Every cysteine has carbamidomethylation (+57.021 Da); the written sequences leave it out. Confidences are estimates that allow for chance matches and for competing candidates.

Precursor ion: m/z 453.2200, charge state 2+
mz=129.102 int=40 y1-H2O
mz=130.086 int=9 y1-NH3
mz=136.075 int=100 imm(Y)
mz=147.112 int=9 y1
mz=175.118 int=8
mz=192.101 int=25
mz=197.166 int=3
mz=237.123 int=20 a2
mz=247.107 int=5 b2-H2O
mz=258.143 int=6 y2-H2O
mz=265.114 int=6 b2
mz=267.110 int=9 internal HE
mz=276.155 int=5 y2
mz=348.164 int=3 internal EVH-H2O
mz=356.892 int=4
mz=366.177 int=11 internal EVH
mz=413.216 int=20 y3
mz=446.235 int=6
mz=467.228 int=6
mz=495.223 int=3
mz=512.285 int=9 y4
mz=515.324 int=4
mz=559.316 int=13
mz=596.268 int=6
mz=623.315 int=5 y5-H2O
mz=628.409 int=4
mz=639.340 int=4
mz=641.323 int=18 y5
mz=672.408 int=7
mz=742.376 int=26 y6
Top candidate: YTEVHEK (confidence 99%)
Formula: C40H60N10O14
Calculated mass: 904.4290 Da
Explained intensity: 76%
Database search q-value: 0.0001
Protein: Tyrosine-protein phosphatase non-receptor type 23 (Ptpn23, O88902)
Protein positions: 328-334
Neutral mass: 904.425 Da
Residues whose order the peaks leave open: none

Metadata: Organism of origin: Rattus norvegicus. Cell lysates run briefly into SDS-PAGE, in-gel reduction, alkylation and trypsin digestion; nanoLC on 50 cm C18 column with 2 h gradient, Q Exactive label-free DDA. Digested with trypsin. Instrument of acquisition: Q Exactive.